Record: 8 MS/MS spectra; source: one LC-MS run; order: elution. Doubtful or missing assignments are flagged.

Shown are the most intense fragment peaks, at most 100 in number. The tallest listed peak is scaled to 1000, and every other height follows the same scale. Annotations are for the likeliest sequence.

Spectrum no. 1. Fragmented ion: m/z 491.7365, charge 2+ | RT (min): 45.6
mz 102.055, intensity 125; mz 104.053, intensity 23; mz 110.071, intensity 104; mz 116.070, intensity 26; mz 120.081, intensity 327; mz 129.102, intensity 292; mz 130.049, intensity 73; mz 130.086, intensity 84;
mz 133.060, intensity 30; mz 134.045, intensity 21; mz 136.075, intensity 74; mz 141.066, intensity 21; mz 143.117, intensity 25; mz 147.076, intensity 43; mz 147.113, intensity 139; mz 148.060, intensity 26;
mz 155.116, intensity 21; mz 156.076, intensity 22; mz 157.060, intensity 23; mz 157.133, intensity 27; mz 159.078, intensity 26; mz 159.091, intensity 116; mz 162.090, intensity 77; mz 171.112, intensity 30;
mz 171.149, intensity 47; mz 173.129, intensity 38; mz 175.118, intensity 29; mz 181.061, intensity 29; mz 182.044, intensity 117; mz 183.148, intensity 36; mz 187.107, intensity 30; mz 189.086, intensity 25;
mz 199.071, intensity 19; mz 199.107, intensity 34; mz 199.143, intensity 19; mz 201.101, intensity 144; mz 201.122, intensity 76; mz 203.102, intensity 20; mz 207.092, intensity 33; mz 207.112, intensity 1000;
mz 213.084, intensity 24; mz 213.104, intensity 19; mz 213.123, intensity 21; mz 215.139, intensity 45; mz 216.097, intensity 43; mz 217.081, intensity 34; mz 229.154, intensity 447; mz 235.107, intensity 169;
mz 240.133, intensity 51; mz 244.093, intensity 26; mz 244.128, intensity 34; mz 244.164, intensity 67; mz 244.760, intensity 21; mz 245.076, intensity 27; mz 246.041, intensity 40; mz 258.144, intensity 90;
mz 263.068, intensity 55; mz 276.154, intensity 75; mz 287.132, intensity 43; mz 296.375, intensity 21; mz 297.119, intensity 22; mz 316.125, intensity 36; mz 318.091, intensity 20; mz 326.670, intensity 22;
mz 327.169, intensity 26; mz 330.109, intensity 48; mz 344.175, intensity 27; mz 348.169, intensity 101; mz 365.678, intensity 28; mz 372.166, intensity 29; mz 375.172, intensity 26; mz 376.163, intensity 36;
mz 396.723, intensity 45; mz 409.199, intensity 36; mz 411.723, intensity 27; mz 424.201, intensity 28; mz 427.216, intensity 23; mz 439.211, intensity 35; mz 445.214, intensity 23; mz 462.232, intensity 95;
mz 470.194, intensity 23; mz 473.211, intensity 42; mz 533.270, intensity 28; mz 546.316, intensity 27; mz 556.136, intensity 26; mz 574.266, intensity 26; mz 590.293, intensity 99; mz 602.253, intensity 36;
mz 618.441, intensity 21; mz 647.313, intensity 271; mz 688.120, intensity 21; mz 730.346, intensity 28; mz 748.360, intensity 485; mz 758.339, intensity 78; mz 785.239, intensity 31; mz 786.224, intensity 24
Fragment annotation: 147.113 = y(1), 276.154 = y(2), 462.232 = y(3), 533.270 = y(4), 590.293 = y(5), 647.313 = y(6), 748.360 = y(7), 235.107 = b(2), 129.102 = y(1)-H2O, 130.086 = y(1)-NH3, 258.144 = y(2)-H2O, 730.346 = y(7)-H2O, 365.678 = y(7)-H2O++, 439.211 = y(8)-H2O++, 207.112 = a(2), 216.097 = int(TGG), 287.132 = int(TGGA), 372.166 = int(GGAW), 102.055 = immonium E, 120.081 = immonium F, 159.091 = immonium W
Putative peptide: SFTGGAWEK
Conf.: 99%
Could also be: none
Theoretical neutral mass: 981.4556 Da; Source protein: Formate acetyltransferase (pflB_1, A0ABZ0UDE4)

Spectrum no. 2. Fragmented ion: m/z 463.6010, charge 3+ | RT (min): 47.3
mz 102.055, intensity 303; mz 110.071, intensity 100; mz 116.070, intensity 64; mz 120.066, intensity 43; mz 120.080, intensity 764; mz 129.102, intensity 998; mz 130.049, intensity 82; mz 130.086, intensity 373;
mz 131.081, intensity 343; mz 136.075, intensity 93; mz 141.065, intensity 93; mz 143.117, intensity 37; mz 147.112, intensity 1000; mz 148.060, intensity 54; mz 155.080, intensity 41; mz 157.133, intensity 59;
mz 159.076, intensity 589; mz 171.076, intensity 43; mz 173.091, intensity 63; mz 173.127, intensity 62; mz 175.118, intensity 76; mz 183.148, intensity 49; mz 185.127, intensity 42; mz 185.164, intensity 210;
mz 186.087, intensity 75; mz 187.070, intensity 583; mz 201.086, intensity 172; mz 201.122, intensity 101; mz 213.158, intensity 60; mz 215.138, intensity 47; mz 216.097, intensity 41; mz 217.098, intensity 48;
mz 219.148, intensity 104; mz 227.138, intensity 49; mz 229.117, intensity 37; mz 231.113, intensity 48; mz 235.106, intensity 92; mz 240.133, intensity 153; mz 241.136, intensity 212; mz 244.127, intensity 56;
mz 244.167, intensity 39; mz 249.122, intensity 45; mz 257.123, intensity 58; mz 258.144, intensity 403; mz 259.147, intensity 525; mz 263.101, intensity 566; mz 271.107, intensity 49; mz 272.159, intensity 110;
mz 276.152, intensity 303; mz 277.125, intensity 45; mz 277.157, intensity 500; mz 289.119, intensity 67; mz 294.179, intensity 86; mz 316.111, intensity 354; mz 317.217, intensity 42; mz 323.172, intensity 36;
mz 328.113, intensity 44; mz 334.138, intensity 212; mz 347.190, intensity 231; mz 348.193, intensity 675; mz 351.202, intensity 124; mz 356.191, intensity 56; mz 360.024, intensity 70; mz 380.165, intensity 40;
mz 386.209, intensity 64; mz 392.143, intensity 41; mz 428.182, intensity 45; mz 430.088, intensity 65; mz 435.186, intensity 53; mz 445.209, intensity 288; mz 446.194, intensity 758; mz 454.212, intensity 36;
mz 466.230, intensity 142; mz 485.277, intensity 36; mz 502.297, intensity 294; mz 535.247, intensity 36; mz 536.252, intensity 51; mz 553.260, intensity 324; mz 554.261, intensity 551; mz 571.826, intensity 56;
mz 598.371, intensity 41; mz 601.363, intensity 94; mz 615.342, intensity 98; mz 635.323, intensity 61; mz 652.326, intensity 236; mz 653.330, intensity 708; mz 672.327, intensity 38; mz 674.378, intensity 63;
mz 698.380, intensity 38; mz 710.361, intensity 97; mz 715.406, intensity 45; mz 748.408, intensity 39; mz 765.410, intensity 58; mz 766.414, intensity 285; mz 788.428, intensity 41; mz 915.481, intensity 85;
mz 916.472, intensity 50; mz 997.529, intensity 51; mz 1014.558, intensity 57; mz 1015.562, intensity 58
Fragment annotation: 147.112 = y(1), 317.217 = y(3), 502.297 = y(5), 601.363 = y(6), 715.406 = y(7), 915.481 = y(9), 1014.558 = y(10), 571.826 = y(11)++, 674.378 = b(6), 788.428 = b(7), 129.102 = y(1)-H2O, 130.086 = y(1)-NH3, 485.277 = y(5)-NH3, 698.380 = y(7)-NH3, 997.529 = y(10)-NH3, 386.209 = b(7)-NH3++, 219.148 = a(2), 102.055 = immonium E, 120.080 = immonium F, 1015.562 = y(10) isotope
Putative peptide: VFKVEANVGQAVK
Conf.: 99%
Could also be: none
Theoretical neutral mass: 1387.7823 Da; Source protein: Biotin/lipoyl-binding carrier protein (GXM18_01755, A0ABX6J2L0)

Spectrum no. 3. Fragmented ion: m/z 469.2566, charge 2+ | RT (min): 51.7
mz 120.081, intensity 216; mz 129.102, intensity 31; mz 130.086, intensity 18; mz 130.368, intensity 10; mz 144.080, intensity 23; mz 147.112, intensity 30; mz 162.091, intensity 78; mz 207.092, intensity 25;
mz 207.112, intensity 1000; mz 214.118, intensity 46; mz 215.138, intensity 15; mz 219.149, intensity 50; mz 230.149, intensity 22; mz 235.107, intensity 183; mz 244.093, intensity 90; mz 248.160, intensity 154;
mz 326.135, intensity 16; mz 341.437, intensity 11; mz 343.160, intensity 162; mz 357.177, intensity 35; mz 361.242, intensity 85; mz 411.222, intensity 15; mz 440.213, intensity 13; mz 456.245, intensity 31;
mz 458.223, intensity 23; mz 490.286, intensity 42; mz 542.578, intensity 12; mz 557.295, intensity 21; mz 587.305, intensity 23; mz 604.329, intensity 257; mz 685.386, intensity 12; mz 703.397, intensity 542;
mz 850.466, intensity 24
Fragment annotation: 147.112 = y(1), 248.160 = y(2), 361.242 = y(3), 490.286 = y(4), 604.329 = y(5), 703.397 = y(6), 850.466 = y(7), 235.107 = b(2), 129.102 = y(1)-H2O, 130.086 = y(1)-NH3, 230.149 = y(2)-H2O, 587.305 = y(5)-NH3, 685.386 = y(6)-H2O, 207.112 = a(2), 214.118 = int(VN), 215.138 = int(IT), 244.093 = int(NE), 343.160 = int(VNE), 357.177 = int(NEI), 456.245 = int(VNEI), 458.223 = int(NEIT), 120.081 = immonium F
Putative peptide: SFVNEITK
Conf.: 90%
Could also be: none
Theoretical neutral mass: 936.4916 Da; Source protein: HPr family phosphocarrier protein (GXM18_20570, A0ABX6JC16)

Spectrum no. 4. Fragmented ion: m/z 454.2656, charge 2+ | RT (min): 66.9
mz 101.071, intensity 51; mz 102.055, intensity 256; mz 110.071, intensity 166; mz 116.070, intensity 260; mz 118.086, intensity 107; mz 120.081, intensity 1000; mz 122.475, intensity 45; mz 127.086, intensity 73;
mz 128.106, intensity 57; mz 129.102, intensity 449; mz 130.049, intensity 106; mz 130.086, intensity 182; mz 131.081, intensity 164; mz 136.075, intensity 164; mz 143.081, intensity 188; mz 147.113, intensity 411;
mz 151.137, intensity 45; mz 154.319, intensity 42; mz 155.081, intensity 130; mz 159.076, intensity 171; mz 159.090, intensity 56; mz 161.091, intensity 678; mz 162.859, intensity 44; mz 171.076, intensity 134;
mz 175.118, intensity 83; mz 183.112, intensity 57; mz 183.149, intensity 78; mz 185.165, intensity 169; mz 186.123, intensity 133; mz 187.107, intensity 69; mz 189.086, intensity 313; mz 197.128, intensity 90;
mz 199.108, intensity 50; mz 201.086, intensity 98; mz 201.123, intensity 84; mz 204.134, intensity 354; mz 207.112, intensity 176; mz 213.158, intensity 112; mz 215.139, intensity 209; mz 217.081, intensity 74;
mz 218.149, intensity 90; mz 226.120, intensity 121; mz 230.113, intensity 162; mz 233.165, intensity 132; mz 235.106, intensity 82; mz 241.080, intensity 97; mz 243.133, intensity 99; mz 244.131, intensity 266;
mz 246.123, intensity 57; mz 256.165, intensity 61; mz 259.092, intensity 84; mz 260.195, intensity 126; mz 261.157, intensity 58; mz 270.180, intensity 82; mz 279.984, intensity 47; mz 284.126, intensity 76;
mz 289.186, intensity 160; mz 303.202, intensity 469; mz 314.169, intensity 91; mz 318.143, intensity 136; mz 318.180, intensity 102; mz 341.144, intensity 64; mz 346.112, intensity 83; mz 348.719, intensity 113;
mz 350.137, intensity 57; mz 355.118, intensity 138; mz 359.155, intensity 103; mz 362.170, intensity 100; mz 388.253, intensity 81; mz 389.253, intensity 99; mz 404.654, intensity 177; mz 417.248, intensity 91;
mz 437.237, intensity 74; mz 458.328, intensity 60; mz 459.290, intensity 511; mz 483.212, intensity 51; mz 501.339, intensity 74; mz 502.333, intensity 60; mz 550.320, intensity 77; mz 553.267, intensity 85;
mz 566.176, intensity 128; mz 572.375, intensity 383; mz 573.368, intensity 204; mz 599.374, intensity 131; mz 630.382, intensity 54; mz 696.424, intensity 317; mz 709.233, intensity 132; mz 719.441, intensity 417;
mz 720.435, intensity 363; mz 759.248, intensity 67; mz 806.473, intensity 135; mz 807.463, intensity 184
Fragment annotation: 147.113 = y(1), 204.134 = y(2), 303.202 = y(3), 459.290 = y(5), 572.375 = y(6), 719.441 = y(7), 806.473 = y(8), 189.086 = b(2), 129.102 = y(1)-H2O, 130.086 = y(1)-NH3, 186.123 = y(2)-H2O, 187.107 = y(2)-NH3, 171.076 = b(2)-H2O, 318.143 = b(3)-H2O, 161.091 = a(2), 256.165 = int(GVV), 270.180 = int(LGV), 318.180 = int(FLG), 417.248 = int(FLGV), 120.081 = immonium F
Putative peptide: TSFLGVVGK
Conf.: 99%
Could also be: none
Theoretical neutral mass: 906.5175 Da; Source protein: Carbohydrate kinase (GXM18_10585, A0ABX6J9F6)
Likely interfering peptide: SAAELQEELVAAK/3 at m/z 453.58, with 159.076 = b(2), 218.149 = y(2), 230.113 = b(3), 289.186 = y(3), 359.155 = b(4), 388.253 = y(4), 501.339 = y(5), 630.382 = y(6)

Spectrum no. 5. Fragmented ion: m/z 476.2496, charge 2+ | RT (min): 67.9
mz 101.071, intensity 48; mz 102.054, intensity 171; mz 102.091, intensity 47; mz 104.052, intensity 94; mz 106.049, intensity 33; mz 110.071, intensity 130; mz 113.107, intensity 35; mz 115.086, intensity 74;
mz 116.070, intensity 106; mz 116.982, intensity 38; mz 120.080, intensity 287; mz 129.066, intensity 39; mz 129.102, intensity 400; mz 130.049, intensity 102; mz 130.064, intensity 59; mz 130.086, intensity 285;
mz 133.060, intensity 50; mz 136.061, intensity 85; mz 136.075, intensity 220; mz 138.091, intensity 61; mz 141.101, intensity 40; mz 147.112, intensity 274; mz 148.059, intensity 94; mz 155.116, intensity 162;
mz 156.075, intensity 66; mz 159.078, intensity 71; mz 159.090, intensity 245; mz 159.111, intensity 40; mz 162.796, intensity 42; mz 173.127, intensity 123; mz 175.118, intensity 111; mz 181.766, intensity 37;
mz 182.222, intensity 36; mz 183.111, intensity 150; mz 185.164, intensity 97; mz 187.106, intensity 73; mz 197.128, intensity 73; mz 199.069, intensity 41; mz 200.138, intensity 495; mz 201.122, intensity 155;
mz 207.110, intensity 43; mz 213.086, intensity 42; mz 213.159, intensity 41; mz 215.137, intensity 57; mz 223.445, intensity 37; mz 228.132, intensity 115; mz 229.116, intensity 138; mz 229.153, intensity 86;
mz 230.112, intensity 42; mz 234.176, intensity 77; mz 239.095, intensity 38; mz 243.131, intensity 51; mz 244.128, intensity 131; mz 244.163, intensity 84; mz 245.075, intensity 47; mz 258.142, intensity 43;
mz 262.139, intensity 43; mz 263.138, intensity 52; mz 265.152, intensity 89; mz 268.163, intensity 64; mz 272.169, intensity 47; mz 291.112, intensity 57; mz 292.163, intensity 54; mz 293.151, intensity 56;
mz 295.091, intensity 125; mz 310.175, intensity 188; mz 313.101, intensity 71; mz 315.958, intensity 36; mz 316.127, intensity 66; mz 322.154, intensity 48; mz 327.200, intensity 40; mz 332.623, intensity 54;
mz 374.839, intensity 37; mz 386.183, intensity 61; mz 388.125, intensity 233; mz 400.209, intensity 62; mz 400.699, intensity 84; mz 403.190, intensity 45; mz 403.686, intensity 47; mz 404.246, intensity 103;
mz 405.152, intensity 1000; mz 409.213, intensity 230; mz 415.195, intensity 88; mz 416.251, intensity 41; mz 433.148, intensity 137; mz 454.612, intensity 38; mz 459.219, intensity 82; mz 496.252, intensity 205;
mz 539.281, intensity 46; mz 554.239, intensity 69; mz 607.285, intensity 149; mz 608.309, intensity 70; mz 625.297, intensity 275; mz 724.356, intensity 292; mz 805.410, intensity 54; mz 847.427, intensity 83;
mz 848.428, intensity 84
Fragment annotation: 147.112 = y(1), 310.175 = y(2), 496.252 = y(3), 625.297 = y(4), 724.356 = y(5), 228.132 = b(2), 327.200 = b(3), 129.102 = y(1)-H2O, 130.086 = y(1)-NH3, 292.163 = y(2)-H2O, 293.151 = y(2)-NH3, 607.285 = y(4)-H2O, 200.138 = a(2), 415.195 = int(VEW), 102.054 = immonium E, 136.075 = immonium Y, 159.090 = immonium W
Putative peptide: NLVEWYK
Conf.: 99%
Could also be: none
Theoretical neutral mass: 950.4862 Da; Source protein: Glucosamine-6-phosphate deaminase (nagB, A0ABX6J6F7)

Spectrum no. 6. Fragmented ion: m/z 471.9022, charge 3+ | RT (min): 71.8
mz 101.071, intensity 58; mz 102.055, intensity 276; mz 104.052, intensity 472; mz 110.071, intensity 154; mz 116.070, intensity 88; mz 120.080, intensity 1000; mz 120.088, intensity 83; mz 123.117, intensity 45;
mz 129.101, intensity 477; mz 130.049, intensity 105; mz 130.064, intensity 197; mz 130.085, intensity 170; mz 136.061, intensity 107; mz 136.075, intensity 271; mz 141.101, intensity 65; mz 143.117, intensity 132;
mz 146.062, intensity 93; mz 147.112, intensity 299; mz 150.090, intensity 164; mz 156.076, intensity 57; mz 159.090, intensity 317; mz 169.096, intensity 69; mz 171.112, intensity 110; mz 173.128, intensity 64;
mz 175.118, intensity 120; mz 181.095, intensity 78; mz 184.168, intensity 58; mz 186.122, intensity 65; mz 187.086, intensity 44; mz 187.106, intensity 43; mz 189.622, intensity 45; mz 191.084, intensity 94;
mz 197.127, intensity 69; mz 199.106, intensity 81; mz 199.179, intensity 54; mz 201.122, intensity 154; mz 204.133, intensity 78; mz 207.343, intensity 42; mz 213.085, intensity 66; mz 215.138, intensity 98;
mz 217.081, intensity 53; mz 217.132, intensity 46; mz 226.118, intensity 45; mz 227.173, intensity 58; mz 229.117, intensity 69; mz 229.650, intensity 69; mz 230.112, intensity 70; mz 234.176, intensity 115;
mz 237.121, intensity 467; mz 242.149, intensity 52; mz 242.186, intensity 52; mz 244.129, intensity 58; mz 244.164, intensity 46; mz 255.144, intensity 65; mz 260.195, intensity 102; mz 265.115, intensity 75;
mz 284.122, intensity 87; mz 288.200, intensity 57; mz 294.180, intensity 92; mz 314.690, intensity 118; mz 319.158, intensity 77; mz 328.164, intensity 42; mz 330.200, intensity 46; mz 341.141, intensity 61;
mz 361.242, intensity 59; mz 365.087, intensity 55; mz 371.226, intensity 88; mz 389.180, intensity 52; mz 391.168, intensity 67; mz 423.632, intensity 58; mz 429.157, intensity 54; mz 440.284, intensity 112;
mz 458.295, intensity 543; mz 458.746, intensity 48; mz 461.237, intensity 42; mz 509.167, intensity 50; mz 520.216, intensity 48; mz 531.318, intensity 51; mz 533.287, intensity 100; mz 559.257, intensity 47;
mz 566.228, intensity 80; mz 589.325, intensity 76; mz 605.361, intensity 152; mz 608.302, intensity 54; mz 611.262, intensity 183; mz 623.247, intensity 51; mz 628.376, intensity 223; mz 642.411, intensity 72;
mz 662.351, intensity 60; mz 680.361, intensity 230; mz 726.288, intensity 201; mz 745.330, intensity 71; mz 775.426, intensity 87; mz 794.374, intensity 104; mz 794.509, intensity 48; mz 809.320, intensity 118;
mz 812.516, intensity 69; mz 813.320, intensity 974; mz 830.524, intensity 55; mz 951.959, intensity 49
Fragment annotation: 147.112 = y(1), 260.195 = y(2), 361.242 = y(3), 458.295 = y(4), 229.650 = y(4)++, 605.361 = y(5), 623.247 = b(5), 809.320 = b(6), 129.101 = y(1)-H2O, 130.085 = y(1)-NH3, 242.186 = y(2)-H2O, 440.284 = y(4)-H2O, 294.180 = y(5)-H2O++, 745.330 = b(6)-CH4SO, 102.055 = immonium E, 104.052 = immonium M, 120.080 = immonium F, 159.090 = immonium W
Putative peptide: KMM(+15.99)ESWFPTLK
Conf.: 70%
Could also be: KM(+15.99)MESWFPTLK - 30%
These differ only in where the modification sits.
Source protein: Transcriptional regulator (GXM18_19640, A0ABX6JGN4)

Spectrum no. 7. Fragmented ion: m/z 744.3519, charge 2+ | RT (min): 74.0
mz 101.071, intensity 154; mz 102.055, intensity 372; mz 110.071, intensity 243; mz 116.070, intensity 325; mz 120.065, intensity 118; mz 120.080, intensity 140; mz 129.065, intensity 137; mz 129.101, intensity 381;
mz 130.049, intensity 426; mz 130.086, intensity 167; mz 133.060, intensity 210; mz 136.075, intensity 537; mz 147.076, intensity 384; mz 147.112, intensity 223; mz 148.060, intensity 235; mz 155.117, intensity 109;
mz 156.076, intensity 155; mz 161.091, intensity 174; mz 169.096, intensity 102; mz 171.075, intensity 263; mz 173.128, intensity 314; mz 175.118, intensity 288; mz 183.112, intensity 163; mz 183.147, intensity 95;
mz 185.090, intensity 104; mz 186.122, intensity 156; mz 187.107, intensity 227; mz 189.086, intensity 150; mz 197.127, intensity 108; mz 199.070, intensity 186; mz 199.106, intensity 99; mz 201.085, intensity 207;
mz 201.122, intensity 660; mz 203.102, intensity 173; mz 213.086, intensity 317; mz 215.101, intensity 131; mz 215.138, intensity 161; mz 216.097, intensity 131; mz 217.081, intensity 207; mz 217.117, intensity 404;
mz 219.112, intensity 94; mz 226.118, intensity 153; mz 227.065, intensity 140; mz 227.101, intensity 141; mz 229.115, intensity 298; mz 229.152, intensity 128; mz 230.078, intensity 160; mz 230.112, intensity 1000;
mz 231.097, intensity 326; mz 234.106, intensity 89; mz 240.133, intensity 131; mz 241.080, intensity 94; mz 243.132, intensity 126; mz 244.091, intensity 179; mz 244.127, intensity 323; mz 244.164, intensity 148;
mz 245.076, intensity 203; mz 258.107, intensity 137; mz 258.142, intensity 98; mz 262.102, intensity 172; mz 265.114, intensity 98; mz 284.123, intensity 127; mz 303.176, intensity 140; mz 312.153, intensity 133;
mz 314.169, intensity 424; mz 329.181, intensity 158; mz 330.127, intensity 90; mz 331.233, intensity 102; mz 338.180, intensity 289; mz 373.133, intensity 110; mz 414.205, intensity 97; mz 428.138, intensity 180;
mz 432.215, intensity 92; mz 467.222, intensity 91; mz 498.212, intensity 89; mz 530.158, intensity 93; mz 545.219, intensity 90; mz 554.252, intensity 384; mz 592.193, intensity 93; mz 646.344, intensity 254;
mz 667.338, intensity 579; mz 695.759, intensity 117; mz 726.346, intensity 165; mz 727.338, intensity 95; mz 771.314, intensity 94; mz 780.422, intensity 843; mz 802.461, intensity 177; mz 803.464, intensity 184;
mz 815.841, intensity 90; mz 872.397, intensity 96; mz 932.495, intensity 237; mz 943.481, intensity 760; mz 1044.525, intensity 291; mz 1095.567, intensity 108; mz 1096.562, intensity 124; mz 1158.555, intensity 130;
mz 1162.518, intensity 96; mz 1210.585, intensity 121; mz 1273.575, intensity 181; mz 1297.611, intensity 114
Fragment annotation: 175.118 = y(1), 338.180 = y(2), 467.222 = y(3), 554.252 = y(4), 667.338 = y(5), 780.422 = y(6), 943.481 = y(7), 1044.525 = y(8), 215.101 = b(2), 330.127 = b(3), 545.219 = b(5), 187.107 = a(2), 102.055 = immonium E, 136.075 = immonium Y
Putative peptide: VDDNTYIISEYR
Conf.: 99%
Could also be: none
Theoretical neutral mass: 1486.6940 Da; Source protein: MBL fold metallo-hydrolase (GXM18_09950, A0ABX6JAF7)

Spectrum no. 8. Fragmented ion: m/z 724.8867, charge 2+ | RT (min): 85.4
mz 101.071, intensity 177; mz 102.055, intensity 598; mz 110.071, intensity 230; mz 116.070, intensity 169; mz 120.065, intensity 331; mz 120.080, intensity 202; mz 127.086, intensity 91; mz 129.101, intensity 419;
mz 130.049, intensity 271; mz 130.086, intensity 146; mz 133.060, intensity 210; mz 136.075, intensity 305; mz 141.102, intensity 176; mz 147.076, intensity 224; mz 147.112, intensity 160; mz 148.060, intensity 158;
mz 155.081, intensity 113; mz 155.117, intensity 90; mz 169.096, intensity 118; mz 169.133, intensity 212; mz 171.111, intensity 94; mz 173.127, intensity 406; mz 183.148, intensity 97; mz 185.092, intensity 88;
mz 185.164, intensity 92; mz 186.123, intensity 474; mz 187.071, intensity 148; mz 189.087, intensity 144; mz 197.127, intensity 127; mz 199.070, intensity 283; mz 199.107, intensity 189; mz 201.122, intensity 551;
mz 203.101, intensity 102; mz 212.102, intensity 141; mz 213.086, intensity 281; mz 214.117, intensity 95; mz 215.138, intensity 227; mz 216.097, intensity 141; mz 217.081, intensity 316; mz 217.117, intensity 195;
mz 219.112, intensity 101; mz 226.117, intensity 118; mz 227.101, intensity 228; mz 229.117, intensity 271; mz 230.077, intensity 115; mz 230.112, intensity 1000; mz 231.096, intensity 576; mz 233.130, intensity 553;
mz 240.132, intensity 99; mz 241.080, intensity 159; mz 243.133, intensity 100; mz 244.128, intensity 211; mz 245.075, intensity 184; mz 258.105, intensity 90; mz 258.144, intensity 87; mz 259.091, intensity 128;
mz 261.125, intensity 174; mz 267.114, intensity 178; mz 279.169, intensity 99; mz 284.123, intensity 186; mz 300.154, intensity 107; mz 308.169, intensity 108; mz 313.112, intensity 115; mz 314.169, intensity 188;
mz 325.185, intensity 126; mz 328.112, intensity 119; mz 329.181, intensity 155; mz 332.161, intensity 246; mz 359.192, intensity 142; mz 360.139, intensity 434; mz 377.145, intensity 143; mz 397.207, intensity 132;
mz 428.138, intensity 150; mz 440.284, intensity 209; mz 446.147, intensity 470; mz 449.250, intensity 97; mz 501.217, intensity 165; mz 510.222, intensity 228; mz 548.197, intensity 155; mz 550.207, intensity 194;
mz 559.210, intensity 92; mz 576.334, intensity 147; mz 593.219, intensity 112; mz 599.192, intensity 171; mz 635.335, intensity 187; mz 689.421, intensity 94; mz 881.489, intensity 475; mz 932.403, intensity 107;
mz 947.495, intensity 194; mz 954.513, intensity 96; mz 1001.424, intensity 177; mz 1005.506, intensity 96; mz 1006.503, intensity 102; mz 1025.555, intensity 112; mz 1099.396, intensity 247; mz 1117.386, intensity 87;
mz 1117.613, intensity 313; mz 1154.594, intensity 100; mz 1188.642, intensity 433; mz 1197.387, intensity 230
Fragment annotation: 147.112 = y(1), 576.334 = y(6), 689.421 = y(7), 947.495 = y(9), 1117.613 = y(11), 1188.642 = y(12), 261.125 = b(2), 332.161 = b(3), 129.101 = y(1)-H2O, 130.086 = y(1)-NH3, 197.127 = b(2)-CH4SO, 325.185 = b(4)-CH4SO, 233.130 = a(2), 102.055 = immonium E
Putative peptide: M(+15.99)IAGLEEITGGTLK
Conf.: 90%
Could also be: none
Theoretical neutral mass: 1447.7592 Da; Source protein: Sn-glycerol-3-phosphate ABC transporter ATP-binding protein UgpC (ugpC, A0ABX6J7V4)

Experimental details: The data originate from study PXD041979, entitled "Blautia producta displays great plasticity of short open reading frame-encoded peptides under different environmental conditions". The sample was prepared from Blautia producta ATCC 27340 = DSM 2950. The sample was digested using trypsin. Fragmentation technique: HCD.